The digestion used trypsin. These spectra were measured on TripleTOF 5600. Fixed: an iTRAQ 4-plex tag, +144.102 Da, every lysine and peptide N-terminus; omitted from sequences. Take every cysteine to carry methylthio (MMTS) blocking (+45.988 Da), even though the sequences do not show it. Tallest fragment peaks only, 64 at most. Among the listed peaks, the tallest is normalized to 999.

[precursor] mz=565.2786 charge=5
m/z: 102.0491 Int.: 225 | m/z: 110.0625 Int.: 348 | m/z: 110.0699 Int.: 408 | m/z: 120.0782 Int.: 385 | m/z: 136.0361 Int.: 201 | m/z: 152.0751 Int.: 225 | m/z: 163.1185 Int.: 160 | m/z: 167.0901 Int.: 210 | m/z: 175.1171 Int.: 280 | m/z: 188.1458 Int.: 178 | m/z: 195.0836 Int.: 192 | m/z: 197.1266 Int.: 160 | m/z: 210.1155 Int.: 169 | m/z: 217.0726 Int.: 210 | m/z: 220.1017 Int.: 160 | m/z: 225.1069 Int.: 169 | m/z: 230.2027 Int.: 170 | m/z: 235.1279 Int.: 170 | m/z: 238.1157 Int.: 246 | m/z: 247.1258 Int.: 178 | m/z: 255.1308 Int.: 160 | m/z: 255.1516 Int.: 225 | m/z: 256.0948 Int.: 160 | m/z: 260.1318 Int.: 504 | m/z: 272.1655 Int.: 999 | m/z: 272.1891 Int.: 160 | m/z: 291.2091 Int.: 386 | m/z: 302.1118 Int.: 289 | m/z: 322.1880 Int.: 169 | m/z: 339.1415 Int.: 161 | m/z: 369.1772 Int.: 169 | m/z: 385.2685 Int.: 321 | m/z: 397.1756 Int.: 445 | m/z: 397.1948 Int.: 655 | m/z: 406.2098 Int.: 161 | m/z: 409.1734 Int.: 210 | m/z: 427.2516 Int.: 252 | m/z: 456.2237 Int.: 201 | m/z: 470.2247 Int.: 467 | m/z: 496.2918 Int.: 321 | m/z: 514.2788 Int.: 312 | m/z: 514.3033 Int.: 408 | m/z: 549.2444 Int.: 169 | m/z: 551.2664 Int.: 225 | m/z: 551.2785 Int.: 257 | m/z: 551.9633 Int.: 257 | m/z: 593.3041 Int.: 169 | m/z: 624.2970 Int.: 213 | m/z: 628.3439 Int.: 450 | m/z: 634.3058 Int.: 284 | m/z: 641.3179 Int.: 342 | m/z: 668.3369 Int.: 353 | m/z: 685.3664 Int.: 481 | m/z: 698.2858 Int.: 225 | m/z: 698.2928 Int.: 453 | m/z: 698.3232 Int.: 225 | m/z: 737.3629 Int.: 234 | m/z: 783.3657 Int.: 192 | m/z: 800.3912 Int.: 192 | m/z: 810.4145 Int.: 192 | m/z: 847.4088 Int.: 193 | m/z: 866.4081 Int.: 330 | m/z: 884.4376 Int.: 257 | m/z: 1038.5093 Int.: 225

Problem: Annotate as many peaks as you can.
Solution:
y1	175.1171
y4	514.3033
y5	628.3439
y6	685.3664
y7	800.3912
b1	260.1318
b2	397.1948
b4	551.2664
b5	698.2928
b7 2+	470.2247
b8	1038.5093
b9 2+	593.3041
b15 2+	847.4088
b17 3+	641.3179
y4-H2O	496.2918
y6-NH3	668.3369
y7-NH3	783.3657
b5-CH4SO	634.3058
internal GHSG	339.1415
imm. H	110.0699
imm. F	120.0782

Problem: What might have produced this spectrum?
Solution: DHPGM(ox)IQVFLGHSGGLDTDGNELPR - very strong, 99%

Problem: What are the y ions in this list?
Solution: y1, y4, y5, y6 and y7.